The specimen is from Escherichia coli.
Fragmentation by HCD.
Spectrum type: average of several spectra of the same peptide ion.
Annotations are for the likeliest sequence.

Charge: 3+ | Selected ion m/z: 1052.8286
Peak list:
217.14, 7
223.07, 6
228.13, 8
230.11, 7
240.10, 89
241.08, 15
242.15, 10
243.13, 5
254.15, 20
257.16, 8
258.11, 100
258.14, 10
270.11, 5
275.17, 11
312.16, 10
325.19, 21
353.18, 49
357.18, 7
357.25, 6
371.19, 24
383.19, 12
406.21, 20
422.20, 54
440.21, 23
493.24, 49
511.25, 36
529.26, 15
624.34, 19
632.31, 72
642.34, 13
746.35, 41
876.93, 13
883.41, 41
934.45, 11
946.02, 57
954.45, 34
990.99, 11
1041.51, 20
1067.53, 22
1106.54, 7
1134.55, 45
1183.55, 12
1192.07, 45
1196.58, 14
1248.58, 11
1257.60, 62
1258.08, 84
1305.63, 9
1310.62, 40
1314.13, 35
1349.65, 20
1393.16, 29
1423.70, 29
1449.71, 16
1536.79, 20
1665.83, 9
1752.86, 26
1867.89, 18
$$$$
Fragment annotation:
258.11,b_2
240.10,b_2-18
1258.08,y_22^2
632.31,y_5
353.18,b_3-18
883.41,y_7
746.35,y_6
511.25,b_5-18
954.45,y_8
371.19,b_3
440.21,b_4-18
1067.53,y_9
406.21,y_3
624.34,b_6-18
529.26,b_5
241.08,b_2-17
1196.58,y_10
642.34,b_6
1183.55,y_21-18^2
275.17,y_2
242.15,internal QL
258.14,y_2-17
257.16,y_2-18
230.11,a_2
1106.54,y_19^2
243.13,internal EL
Peptide matches:
* EQLSALMDGETLDSELLN[+0.9840]ELAHNPEMQK - probable
Share of listed intensity explained: 52%; Bond coverage: 13 of 27; Protein: Anti-sigma-E factor RseA (rseA, P0AFX7); Protein positions: 4-31; Protein's organism: Escherichia coli; Order not shown by the fragments: E1-Q2, S4-A5, M7-G9, E10-N18, P24-E25, Q27-K28